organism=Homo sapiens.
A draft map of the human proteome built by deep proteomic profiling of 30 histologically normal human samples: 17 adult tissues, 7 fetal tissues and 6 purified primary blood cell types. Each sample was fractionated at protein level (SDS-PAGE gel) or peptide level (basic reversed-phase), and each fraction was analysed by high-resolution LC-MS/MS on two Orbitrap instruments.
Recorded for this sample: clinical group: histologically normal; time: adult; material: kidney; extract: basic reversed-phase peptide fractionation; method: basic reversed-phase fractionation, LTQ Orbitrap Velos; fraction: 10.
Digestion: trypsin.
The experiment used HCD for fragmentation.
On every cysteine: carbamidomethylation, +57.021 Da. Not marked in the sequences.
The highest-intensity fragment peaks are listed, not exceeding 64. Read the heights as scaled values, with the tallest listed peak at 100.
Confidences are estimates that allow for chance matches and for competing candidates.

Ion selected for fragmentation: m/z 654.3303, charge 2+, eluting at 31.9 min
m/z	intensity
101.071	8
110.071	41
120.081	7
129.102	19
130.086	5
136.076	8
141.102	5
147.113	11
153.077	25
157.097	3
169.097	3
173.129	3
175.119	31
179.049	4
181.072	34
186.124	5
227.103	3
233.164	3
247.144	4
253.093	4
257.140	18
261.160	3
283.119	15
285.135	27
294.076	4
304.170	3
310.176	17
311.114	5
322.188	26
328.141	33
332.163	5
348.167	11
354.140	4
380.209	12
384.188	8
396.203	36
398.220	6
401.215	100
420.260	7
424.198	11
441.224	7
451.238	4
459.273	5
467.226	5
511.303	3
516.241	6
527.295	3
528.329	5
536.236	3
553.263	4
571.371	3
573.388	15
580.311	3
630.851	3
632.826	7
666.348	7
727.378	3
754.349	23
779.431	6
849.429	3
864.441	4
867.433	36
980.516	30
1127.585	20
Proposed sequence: (carb)-HFILTHDPER
How sure: 99%
Modified residues: carbamylation on the N-terminus
Theoretical neutral mass: 1306.6418 Da
Protein: D-amino-acid oxidase (DAO, P14920)
Protein positions: 212-221
Organism: Homo sapiens
Peak identities:
  110.071 immonium H
  120.081 immonium F
  153.077 a1
  175.119 y1
  181.072 b1
  227.103 internal PE
  233.164 internal FI-CO
  253.093 internal HD
  261.160 internal FI
  328.141 b2
  354.140 internal THD
  384.188 y3-NH3
  401.215 y3
  441.224 b3
  467.226 internal LTHD
  516.241 y4
  754.349 y6
  849.429 y7-H2O
  867.433 y7
  980.516 y8
  1127.585 y9